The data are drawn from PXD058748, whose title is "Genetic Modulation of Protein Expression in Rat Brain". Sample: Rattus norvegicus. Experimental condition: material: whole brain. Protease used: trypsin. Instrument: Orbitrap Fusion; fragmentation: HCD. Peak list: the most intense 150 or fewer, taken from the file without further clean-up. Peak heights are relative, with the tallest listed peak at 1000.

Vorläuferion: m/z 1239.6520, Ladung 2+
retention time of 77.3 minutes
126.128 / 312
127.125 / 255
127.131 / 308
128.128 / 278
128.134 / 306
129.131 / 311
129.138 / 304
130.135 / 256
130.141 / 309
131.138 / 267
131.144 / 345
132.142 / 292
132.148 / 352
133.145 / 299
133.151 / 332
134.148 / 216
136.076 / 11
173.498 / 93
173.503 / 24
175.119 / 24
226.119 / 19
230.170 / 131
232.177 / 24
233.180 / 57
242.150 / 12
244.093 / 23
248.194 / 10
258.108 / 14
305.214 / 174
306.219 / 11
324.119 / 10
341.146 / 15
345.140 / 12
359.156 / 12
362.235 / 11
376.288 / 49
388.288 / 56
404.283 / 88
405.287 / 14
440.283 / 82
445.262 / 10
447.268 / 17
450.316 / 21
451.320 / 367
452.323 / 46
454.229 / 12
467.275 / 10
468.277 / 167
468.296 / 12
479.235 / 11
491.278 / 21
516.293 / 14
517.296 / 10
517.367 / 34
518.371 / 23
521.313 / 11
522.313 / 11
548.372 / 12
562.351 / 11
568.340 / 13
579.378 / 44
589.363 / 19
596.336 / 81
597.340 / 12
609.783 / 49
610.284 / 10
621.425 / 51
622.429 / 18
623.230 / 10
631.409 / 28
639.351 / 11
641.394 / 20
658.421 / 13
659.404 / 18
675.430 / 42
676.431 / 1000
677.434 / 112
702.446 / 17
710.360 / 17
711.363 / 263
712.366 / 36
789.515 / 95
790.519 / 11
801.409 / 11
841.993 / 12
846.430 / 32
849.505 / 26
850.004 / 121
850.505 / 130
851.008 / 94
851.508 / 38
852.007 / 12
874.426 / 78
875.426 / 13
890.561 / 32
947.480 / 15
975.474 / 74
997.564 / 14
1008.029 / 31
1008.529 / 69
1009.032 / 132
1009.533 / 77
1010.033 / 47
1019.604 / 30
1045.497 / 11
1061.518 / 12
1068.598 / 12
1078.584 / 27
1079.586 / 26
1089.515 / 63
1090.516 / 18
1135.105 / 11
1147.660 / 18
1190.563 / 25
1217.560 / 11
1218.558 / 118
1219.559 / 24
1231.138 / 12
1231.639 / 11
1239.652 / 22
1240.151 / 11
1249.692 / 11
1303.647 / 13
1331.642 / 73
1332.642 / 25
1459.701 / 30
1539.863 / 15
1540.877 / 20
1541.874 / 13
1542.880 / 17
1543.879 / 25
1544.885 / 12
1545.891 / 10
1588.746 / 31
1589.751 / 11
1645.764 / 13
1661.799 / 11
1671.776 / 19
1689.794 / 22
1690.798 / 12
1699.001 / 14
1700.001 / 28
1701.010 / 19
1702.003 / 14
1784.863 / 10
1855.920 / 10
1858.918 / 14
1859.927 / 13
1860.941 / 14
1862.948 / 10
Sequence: [TMTpro]-YQDYTNELQETLPQK[TMTpro], confident
Modified residues: a TMTpro tag on the N-terminus and a TMTpro tag on K15; Theoretical neutral mass: 2477.2935 Da; Matched intensity: 78%; Bond coverage: 14 of 14; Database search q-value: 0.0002; From protein: Serine/threonine-protein kinase TBK1 (Tbk1, D4A7D3); Order not fixed by the main ion series: none
Matched peaks:
* 676.43 = y3
* 451.32 = y1
* 132.15 = reporter ion
* 131.14 = reporter ion
* 133.15 = reporter ion
* 126.13 = reporter ion
* 129.13 = reporter ion
* 130.14 = reporter ion
* 127.13 = reporter ion
* 128.13 = reporter ion
* 129.14 = reporter ion
* 133.15 = reporter ion
* 132.14 = reporter ion
* 128.13 = reporter ion
* 131.14 = reporter ion
* 711.36 = b3
* 130.14 = reporter ion
* 127.13 = reporter ion
* 134.15 = reporter ion
* 305.21 = cleaved tag
* 468.28 = b1
* 1218.56 = b7
* 677.43 = y3 iso1
* 789.52 = y4
* 440.28 = a1
* 596.34 = b2
* 874.43 = b4
* 975.47 = b5
* 1331.64 = b8
* 1089.52 = b6
* 452.32 = y1 iso1
* 579.38 = y2
* 712.37 = b3 iso1
* 890.56 = y5
* 846.43 = a4
* 1588.75 = b10
* 1019.60 = y6
* 1459.70 = b9
* 1332.64 = b8 iso1
* 1190.56 = a7
* 1219.56 = b7 iso1
* 244.09 = QD internal
* 1689.79 = b11
* 1239.65 = precursor²⁺
* 1671.78 = b11-H2O
* 226.12 = PQ internal
* 1090.52 = b6 iso1
* 659.40 = y3-NH3
* 1147.66 = y7
* 947.48 = a5
* 341.15 = QET-H2O internal
* 258.11 = QE internal
* 1303.65 = a8
* 875.43 = b4 iso1
* 568.34 = a2
* 658.42 = y3-H2O
* 1061.52 = a6
* 1231.14 = precursor-NH3²⁺
* 359.16 = QET internal
* 597.34 = b2 iso1
* 242.15 = LQ internal
* 1690.80 = b11 iso1
* 345.14 = TNE internal
* 136.08 = imm. Y
* 1589.75 = b10 iso1
* 562.35 = y2-NH3
* 1231.64 = precursor-NH3²⁺ iso1
* 790.52 = y4 iso1
* 1661.80 = a11
* 306.22 = cleaved tag iso1
* 1240.15 = precursor²⁺ iso1
* 1784.86 = b12-H2O